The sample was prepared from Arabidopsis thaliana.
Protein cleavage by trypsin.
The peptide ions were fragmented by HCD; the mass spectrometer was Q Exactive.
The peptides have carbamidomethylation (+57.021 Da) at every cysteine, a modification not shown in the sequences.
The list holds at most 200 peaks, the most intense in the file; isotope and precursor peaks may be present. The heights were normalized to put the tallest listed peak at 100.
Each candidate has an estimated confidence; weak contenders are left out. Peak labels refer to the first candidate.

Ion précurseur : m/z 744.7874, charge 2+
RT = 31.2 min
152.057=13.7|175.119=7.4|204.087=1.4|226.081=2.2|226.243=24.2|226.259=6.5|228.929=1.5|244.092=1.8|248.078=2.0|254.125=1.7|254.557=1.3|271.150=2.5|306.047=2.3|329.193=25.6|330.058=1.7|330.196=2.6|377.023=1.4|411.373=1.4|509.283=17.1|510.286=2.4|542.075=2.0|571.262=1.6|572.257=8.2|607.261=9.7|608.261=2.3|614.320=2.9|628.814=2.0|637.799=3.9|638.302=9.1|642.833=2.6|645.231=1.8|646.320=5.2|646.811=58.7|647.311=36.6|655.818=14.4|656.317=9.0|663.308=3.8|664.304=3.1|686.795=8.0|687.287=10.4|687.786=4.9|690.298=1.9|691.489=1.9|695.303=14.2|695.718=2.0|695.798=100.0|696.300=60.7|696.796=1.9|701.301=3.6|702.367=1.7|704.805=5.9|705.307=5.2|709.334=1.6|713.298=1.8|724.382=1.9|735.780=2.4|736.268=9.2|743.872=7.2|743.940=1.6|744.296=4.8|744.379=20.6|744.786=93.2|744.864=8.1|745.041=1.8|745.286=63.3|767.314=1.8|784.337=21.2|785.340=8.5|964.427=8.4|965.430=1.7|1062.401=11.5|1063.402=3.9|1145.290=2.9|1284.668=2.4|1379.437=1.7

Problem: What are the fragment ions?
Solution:
mz,ion
695.798,precursor-H3PO4^2
744.786,precursor^2
745.286,precursor^2 13C
696.300,precursor-H3PO4^2 13C
329.193,y3
784.337,b6-H3PO4
509.283,y5-H3PO4
1062.401,b8-H3PO4
607.261,y5
736.268,precursor-NH3^2
785.340,b6-H3PO4 13C
572.257,b4
175.119,y1
1063.402,b8-H3PO4 13C
701.301,b5
330.196,y3 13C
271.150,b2
735.780,precursor-H2O^2
510.286,y5-H3PO4 13C
608.261,y5 13C
690.298,y6-H3PO4
696.796,precursor-H3PO4^2 13C2
254.125,b2-NH3

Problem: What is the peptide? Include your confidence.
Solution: NRWDET[+79.9663]PT[+79.9663]PGR, very high, 99%

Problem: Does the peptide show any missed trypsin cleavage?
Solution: 1, on the C-terminal side of R2.

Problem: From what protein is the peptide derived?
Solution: (thale cress) hypothetical protein (AN1_LOCUS26742, A0A654GF01), residues 246 to 256; it is shared, with other genes numbering 2.

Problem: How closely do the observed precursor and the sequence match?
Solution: Calculated m/z: 744.7871; error: +0.5 ppm.

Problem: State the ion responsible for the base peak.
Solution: The m/z 695.798 peak is precursor-H3PO4^2, meaning the whole peptide after loss of phosphoric acid.